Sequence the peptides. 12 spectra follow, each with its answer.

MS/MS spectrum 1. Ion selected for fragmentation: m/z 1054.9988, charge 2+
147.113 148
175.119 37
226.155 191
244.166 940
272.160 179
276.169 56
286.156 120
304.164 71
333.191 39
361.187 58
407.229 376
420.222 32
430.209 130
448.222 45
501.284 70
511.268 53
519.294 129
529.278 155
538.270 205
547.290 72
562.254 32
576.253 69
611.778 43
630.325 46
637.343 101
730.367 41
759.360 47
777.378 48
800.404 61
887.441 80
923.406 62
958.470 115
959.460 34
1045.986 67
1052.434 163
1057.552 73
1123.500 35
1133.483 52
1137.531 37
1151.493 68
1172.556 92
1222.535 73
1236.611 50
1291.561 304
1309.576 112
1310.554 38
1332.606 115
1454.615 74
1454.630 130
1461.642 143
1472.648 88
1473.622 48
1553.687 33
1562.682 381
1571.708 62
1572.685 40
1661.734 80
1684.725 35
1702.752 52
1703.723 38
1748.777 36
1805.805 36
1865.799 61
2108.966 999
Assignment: WC[Carbamidomethyl]LDQGIVTLTTSSNEER
How sure: 90%
Alternatives: none
Molecular formula: C88H141N25O33S
Precursor mass error: -0.7 ppm
Cleavages seen: 5 of 17
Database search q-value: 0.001
Source protein: NADP-dependent oxidoreductase domain-containing protein (SMACR_02438, A0A8S8ZTM0)
Interpreted peaks:
y1 175.119
y2 304.164
y8 923.406
y10 1137.531
y11 1236.611
b16 1805.805
y2-H2O 286.156
precursor-H2O^2 1045.986

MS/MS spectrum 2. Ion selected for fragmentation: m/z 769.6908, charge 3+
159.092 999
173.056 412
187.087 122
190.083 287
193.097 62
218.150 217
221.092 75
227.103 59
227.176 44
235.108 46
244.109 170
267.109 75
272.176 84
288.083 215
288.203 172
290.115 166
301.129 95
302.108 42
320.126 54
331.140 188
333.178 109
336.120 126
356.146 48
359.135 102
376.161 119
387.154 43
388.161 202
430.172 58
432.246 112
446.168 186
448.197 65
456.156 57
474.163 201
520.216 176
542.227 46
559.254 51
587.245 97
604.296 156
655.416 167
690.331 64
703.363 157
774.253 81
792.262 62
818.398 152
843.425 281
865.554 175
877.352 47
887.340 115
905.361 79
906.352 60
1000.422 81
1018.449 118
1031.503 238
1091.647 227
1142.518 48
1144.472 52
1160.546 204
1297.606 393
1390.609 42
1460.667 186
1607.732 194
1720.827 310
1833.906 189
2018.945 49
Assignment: DGDWILFYHEGGVDVGDVDAK
How sure: 99%
Alternatives: none
Molecular formula: C104H147N25O35
Precursor mass error: +0.6 ppm
Cleavages seen: 16 of 20
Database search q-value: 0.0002
Source protein: ATP citrate synthase (acl2, A0A8S8ZNP2)
Interpreted peaks:
y2 218.150
y3 333.178
y4 432.246
y6 604.296
y7 703.363
y8 818.398
y11 1031.503
y12 1160.546
y13 1297.606
y14 1460.667
y15 1607.732
y16 1720.827
y17 1833.906
b2 173.056
b3 288.083
b4 474.163
b5 587.245
b12 1390.609
b4-H2O 456.156
a4 446.168
a5 559.254
internal IL 227.176
internal HE 267.109
internal YH 301.129
internal GDW 359.135
internal DVGD 387.154
internal YHE 430.172
internal FYH 448.197
Imm-W 159.092

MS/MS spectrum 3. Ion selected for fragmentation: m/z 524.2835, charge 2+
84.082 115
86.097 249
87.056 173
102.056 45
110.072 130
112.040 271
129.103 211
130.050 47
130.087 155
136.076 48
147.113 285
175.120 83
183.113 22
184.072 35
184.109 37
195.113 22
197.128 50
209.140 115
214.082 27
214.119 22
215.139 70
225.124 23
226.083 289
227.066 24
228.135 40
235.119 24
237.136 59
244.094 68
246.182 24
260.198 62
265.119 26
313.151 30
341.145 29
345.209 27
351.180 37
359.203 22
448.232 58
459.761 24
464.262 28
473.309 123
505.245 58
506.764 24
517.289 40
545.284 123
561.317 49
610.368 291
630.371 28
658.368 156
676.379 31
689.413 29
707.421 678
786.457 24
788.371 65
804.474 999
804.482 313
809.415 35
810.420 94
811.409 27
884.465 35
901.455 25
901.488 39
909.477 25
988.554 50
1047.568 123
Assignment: [Acetyl]-SNPPHGGVLK
How sure: 99%
Alternatives: none
Molecular formula: C46H74N14O14
Precursor mass error: +1.5 ppm
Cleavages seen: 7 of 9
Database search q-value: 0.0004
Source protein: Sulfate adenylyltransferase (MET3, A0A8S8ZFK8)
Interpreted peaks:
y1 147.113
y2 260.198
y5 473.309
y6 610.368
y7 707.421
y8 804.474
y9^2 459.761
b1 130.050
b2 244.094
b3 341.145
b8 788.371
b9 901.455
y1-H2O 129.103
y1-NH3 130.087
y9-NH3 901.488
b2-H2O 226.083
b2-NH3 227.066
a1 102.056
a3 313.151
precursor 1047.568
internal PP 195.113
internal GGV 214.119
internal PH 235.119
internal HGGV 351.180
internal PHGGV 448.232
internal PPHGGV 545.284
internal PHGGVL 561.317
Imm-K-NH3 84.082
Imm-L/I 86.097
Imm-N 87.056
Imm-H 110.072

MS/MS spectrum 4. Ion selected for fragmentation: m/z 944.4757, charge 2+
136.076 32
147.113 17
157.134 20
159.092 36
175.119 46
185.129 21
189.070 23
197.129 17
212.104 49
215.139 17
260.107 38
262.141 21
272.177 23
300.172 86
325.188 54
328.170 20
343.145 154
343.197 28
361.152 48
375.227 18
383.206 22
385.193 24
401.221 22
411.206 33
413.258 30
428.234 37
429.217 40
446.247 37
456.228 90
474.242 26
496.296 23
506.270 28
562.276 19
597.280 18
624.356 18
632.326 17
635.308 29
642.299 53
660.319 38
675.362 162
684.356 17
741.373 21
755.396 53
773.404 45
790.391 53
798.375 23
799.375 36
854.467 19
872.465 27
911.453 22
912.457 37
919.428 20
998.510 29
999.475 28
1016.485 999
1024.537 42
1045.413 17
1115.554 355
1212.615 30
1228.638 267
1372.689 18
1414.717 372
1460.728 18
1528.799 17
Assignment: MGATIWLVPEDIC[Carbamidomethyl]QVR
How sure: 99%
Alternatives: none
Molecular formula: C83H134N22O24S2
Precursor mass error: -0.8 ppm
Cleavages seen: 12 of 15
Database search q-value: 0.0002
Source protein: Fimbrin (SMACR_06170, A0A8S8ZRL9)
Interpreted peaks:
y1 175.119
y4 562.276
y5 675.362
y6 790.391
y7 919.428
y8 1016.485
y9 1115.554
y10 1228.638
y11 1414.717
b2 189.070
b3 260.107
b4 361.152
b5 474.242
b6 660.319
b7 773.404
b8 872.465
b4-H2O 343.145
b5-H2O 456.228
b7-H2O 755.396
b8-H2O 854.467
a5 446.247
a6 632.326
internal VP 197.129
internal TI 215.139
internal IW-CO 272.177
internal IW 300.172
internal GATI 343.197
internal TIW-H2O 383.206
internal TIW 401.221
internal IWL 413.258
internal WLVP 496.296
Imm-W 159.092

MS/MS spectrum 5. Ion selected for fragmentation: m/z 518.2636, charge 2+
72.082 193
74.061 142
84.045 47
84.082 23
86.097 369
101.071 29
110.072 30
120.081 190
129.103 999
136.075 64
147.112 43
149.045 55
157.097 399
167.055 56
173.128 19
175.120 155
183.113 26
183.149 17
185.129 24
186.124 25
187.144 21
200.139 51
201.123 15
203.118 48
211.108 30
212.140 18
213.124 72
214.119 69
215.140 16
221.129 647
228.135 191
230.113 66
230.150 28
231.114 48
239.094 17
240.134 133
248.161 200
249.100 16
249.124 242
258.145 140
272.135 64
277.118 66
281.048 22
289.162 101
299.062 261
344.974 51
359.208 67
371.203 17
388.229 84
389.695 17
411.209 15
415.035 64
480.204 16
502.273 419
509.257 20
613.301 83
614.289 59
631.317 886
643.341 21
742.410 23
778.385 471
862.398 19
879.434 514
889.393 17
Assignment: GVTFENVNR
How sure: 99%
Alternatives: none
Molecular formula: C44H70N14O15
Precursor mass error: -1.8 ppm
Cleavages seen: 7 of 8
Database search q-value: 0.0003
Source protein: Uncharacterized protein (SMACR_06207, A0A8S8ZUM5)
Interpreted peaks:
y1 175.120
y2 289.162
y3 388.229
y4 502.273
y5 631.317
y6 778.385
y6^2 389.695
y7 879.434
b2 157.097
b3 258.145
y2-NH3 272.135
y3-NH3 371.203
y5-H2O 613.301
y5-NH3 614.289
b3-H2O 240.134
a2 129.103
a3 230.150
precursor-H2O^2 509.257
internal VT-CO 173.128
internal VT-H2O 183.113
internal NV-CO 186.124
internal VT 201.123
internal NV 214.119
internal TF-CO 221.129
internal TF-H2O 231.114
internal TF 249.124
internal FE 277.118
Imm-V 72.082
Imm-T 74.061
Imm-E-H2O 84.045
Imm-F 120.081

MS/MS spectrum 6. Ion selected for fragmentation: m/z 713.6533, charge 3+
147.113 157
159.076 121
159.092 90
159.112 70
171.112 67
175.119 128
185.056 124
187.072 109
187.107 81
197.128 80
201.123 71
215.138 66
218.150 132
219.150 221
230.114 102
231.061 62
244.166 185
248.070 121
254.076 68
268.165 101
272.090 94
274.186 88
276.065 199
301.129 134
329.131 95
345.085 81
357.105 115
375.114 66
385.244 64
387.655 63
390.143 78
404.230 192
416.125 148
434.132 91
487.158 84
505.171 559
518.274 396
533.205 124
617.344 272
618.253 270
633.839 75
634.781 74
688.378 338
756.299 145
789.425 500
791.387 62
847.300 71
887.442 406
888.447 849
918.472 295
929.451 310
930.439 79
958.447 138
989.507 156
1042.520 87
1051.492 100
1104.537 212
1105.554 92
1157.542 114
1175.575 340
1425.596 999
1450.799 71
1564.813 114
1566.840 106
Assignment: DC[Carbamidomethyl]SAAIC[Carbamidomethyl]SVADAETAVNWAK
How sure: 99%
Alternatives: none
Molecular formula: C88H139N25O33S2
Precursor mass error: -1.3 ppm
Cleavages seen: 15 of 19
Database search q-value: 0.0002
Source protein: CFEM domain-containing protein (SMACR_07261, A0A8S8ZM81)
Interpreted peaks:
y1 147.113
y2 218.150
y3 404.230
y4 518.274
y5 617.344
y6 688.378
y7 789.425
y8 918.472
y9 989.507
y10 1104.537
y11 1175.575
b2 276.065
b4 434.132
b5 505.171
b6 618.253
y2-NH3 201.123
b3-H2O 345.085
b4-H2O 416.125
b5-H2O 487.158
b8-H2O 847.300
a2 248.070
internal SA 159.076
internal SV-CO 159.112
internal VA 171.112
internal AD 187.072
internal SV 187.107
internal SAA 230.114
internal NW 301.129
internal C[Carbamidomethyl]SAA 390.143
Imm-W 159.092

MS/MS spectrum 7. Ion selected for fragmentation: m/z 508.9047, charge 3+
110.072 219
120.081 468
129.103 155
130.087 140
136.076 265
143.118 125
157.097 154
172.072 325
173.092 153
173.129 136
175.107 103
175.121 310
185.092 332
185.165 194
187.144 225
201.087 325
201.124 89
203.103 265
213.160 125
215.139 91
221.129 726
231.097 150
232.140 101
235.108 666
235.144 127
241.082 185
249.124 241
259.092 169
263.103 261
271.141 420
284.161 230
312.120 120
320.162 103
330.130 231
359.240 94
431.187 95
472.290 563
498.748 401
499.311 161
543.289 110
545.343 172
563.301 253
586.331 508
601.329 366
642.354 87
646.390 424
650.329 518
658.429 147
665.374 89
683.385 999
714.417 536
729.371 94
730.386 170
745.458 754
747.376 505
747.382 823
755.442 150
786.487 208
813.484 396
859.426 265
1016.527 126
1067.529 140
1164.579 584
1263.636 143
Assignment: TFAEEEAPSGM[Oxidation]LAR
How sure: 99%
Alternatives: none
Molecular formula: C64H101N17O24S
Precursor mass error: -0.2 ppm
Cleavages seen: 7 of 13
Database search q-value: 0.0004
Source protein: Rho GDP-dissociation inhibitor (SMACR_04679, A0A8S8ZS16)
Interpreted peaks:
y1 175.121
y3 359.240
y5 563.301
y6 650.329
y7 747.382
b2 249.124
b3 320.162
y6-CH4SO 586.331
y7-CH4SO 683.385
y7-H2O 729.371
a2 221.129
internal AEE-H2O 312.120
internal AEE 330.130
Imm-F 120.081

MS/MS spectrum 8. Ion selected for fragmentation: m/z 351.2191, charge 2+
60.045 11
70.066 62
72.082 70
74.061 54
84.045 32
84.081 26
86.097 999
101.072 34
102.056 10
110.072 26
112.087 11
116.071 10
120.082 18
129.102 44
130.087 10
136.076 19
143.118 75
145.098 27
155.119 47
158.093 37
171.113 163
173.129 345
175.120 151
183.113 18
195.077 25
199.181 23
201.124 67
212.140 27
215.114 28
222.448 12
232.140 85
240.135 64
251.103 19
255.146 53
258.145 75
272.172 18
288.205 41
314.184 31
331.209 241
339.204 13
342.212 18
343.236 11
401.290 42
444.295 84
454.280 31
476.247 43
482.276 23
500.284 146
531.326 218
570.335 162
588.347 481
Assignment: LGSLVGR
How sure: 99%
Alternatives: none
Molecular formula: C30H56N10O9
Precursor mass error: +0.7 ppm
Cleavages seen: 6 of 6
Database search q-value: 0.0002
Source protein: Nucleosome assembly protein (SMACR_04506, A0A8S9A309)
Interpreted peaks:
y1 175.120
y2 232.140
y3 331.209
y4 444.295
y5 531.326
y6 588.347
b2 171.113
b3 258.145
y1-NH3 158.093
y2-NH3 215.114
y3-NH3 314.184
y6-H2O 570.335
b3-H2O 240.135
a2 143.118
precursor-H2O^2 342.212
internal SL-CO 173.129
internal SL-H2O 183.113
internal SL 201.124
Imm-S 60.045
Imm-V 72.082
Imm-L/I 86.097
Imm-R-NH3 112.087

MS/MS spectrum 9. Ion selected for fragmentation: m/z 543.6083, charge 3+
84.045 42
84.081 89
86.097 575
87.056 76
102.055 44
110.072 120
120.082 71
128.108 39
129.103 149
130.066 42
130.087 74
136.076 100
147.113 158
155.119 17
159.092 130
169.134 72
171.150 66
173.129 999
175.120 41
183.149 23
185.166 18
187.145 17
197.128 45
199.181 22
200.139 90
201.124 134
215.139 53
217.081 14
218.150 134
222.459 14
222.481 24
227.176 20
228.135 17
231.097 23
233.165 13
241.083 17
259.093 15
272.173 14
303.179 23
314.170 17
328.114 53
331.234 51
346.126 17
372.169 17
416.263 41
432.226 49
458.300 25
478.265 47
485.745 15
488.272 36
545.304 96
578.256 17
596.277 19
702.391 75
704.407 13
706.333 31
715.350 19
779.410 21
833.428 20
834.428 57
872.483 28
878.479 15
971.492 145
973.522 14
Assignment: SLEESIHMGQWLAK
How sure: 99%
Alternatives: none
Molecular formula: C72H113N19O22S
Precursor mass error: +0.1 ppm
Cleavages seen: 7 of 13
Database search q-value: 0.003
Source protein: adenosine kinase (SMACR_08849, A0A8S8ZX77)
Interpreted peaks:
y1 147.113
y2 218.150
y3 331.234
y6 702.391
y7 833.428
y8^2 485.745
b2 201.124
b12^2 706.333
y1-H2O 129.103
y1-NH3 130.087
y2-H2O 200.139
a2 173.129
internal ES 217.081
internal EE-CO 231.097
internal EE-H2O 241.083
internal EE 259.093
internal EES-H2O 328.114
internal EES 346.126
internal GQW 372.169
Imm-E-H2O 84.045
Imm-K-NH3 84.081
Imm-L/I 86.097
Imm-E 102.055
Imm-H 110.072
Imm-W 159.092

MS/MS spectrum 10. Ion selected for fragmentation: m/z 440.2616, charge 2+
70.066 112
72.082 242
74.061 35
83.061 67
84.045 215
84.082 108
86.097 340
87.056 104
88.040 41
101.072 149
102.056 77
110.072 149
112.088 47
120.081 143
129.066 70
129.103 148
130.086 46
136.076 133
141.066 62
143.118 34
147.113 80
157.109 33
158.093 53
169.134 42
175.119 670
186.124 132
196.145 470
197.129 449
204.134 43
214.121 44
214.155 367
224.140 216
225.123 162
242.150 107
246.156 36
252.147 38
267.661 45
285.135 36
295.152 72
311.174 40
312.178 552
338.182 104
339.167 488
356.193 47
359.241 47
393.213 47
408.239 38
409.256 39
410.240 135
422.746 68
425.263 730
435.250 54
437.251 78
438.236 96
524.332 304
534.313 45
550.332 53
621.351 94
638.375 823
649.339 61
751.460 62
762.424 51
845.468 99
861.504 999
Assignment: QLNVIHR
How sure: 99%
Alternatives: none
Molecular formula: C38H66N14O10
Precursor mass error: +0.0 ppm
Cleavages seen: 6 of 6
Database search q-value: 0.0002
Source protein: Ribosomal protein L15 (SMACR_02458, A0A8S8ZS62)
Interpreted peaks:
y1 175.119
y2 312.178
y3 425.263
y4 524.332
y5 638.375
y6 751.460
b2 242.150
b3 356.193
y1-H2O 157.109
y1-NH3 158.093
y2-NH3 295.152
y3-NH3 408.239
y5-NH3 621.351
y5-NH3^2 311.174
b2-H2O 224.140
b2-NH3 225.123
b3-H2O 338.182
b3-NH3 339.167
b4-H2O 437.251
b4-NH3 438.236
b5-H2O 550.332
a1 101.072
a2 214.155
internal NV-CO 186.124
internal NV 214.121
Imm-V 72.082
Imm-Q-NH3 84.045
Imm-L/I 86.097
Imm-N 87.056
Imm-H 110.072
Imm-R-NH3 112.088

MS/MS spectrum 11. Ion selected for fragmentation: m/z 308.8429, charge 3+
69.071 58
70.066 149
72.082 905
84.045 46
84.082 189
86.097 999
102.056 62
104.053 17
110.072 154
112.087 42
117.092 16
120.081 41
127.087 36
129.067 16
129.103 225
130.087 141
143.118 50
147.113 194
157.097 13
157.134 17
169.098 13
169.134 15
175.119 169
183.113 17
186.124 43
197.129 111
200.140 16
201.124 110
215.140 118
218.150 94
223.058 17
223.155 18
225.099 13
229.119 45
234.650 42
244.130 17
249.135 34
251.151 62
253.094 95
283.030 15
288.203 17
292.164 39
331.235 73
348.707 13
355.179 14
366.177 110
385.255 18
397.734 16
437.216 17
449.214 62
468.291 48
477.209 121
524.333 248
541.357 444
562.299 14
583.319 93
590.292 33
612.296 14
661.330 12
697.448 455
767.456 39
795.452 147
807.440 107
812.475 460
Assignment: VEIDHIAK
How sure: 99%
Alternatives: none
Molecular formula: C41H69N11O13
Precursor mass error: -0.8 ppm
Cleavages seen: 6 of 7
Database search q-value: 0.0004
Source protein: PCI domain-containing protein (SMACR_02340, A0A8S8ZYV4)
Interpreted peaks:
y1 147.113
y2 218.150
y3 331.235
y4 468.291
y4^2 234.650
y5 583.319
y5^2 292.164
y6^2 348.707
b2 229.119
y1-H2O 129.103
y1-NH3 130.087
y2-H2O 200.140
y7-H2O 807.440
a2 201.124
internal HI-CO 223.155
internal DH-CO 225.099
internal HI 251.151
internal DH 253.094
internal IDH 366.177
internal DHIA 437.216
Imm-V 72.082
Imm-E-H2O 84.045
Imm-K-NH3 84.082
Imm-L/I 86.097
Imm-E 102.056
Imm-H 110.072

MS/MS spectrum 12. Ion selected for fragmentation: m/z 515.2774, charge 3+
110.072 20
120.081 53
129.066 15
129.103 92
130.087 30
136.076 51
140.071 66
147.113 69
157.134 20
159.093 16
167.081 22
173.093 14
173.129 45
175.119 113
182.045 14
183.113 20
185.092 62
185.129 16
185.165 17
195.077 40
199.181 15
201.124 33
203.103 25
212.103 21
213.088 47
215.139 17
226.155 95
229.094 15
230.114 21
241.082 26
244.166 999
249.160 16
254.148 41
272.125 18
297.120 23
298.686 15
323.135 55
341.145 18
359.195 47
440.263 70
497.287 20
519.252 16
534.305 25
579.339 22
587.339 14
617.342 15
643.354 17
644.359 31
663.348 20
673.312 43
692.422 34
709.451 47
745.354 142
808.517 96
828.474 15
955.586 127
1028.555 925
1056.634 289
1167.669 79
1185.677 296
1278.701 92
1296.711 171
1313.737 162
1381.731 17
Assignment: ETQETFVIRPPAR
How sure: 99%
Alternatives: none
Molecular formula: C68H110N20O21
Precursor mass error: -3.3 ppm
Cleavages seen: 9 of 12
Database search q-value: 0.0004
Source protein: Actin-like ATPase domain-containing protein (SMACR_05288, A0A8S8ZKZ6)
Interpreted peaks:
y1 175.119
y4 440.263
y5^2 298.686
y6 709.451
y7 808.517
y8 955.586
y9 1056.634
y10 1185.677
y11 1313.737
y5-NH3 579.339
y6-NH3 692.422
y10-H2O 1167.669
y11-NH3 1296.711
b2-H2O 213.088
b3-H2O 341.145
a2 203.103
Imm-F 120.081

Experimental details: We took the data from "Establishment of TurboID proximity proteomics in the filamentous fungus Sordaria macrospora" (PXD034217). Organism(s): Sordaria macrospora. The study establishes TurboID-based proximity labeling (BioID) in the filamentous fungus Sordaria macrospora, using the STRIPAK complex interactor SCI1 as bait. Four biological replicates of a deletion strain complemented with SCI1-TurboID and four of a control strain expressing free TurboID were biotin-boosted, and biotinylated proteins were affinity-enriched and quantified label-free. Digestion enzyme: trypsin. The instrument in this experiment was Q Exactive HF. The peak lists were processed by MaxQuant, which moves fragments of known charge to their 1+ m/z.